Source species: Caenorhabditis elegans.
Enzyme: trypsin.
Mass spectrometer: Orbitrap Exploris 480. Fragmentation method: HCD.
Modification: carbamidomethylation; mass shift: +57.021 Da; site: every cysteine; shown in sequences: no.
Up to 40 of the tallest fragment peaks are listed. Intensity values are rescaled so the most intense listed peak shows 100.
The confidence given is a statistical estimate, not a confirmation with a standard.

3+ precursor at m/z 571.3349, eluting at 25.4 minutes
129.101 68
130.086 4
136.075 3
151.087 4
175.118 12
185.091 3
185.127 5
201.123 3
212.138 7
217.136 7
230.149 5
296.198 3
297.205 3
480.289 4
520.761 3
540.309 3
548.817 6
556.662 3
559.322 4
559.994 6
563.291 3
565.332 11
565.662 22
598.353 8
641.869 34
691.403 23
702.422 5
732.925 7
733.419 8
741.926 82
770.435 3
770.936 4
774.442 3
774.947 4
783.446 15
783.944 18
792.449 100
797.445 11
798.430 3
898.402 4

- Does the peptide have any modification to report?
  No, nothing to report.

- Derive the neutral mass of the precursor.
  The value is 1710.983 Da, the product of (m/z − 1.00728) and 3.

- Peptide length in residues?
  Residues: 15.

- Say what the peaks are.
  175.118  y1
702.422  y6
480.289  y8^2
548.817  y9^2
598.353  y10^2
641.869  y11^2
691.403  y12^2
741.926  y13^2
792.449  y14^2
230.149  b2
540.309  y9-NH3^2
732.925  y13-H2O^2
733.419  y13-NH3^2
783.446  y14-H2O^2
212.138  b2-H2O
565.332  parent-H2O^3
565.662  parent-NH3^3
201.123  internal-TV
783.944  y14-H2O^2+i

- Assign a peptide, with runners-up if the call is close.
  KTTVSVHTRPVAFIR (secure, 99%)

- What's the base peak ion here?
  Ion y14^2 is the peak at m/z 792.449: the last 14 residues (TTVSVHTRPVAFIR), charge 2+.

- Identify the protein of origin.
  Vitellogenin-3 (vit-3, Q9N4J2), residues 931 to 945 (other genes whose proteins hold it: 2).